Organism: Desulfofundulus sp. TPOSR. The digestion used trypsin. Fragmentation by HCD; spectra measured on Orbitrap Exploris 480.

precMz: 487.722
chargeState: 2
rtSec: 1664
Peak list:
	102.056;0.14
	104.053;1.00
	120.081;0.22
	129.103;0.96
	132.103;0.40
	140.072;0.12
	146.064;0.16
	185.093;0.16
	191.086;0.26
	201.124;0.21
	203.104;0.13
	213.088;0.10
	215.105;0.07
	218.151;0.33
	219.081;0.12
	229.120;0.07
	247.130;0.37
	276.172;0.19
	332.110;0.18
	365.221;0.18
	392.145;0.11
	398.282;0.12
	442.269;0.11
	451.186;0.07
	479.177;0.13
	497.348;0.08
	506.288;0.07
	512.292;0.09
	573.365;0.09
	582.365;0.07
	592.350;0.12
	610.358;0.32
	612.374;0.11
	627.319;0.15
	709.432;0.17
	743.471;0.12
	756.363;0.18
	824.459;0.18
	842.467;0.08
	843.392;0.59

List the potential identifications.
MSEDFFKA [confident, 99%]

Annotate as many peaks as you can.
102.056	E immonium
104.053	M immonium
120.081	F immonium
191.086	a2
201.124	y2-NH3
218.151	y2
219.081	b2
332.110	int. SED
365.221	y3
392.145	int. EDF
479.177	int. SEDF
512.292	y4
627.319	y5
756.363	y6
843.392	y7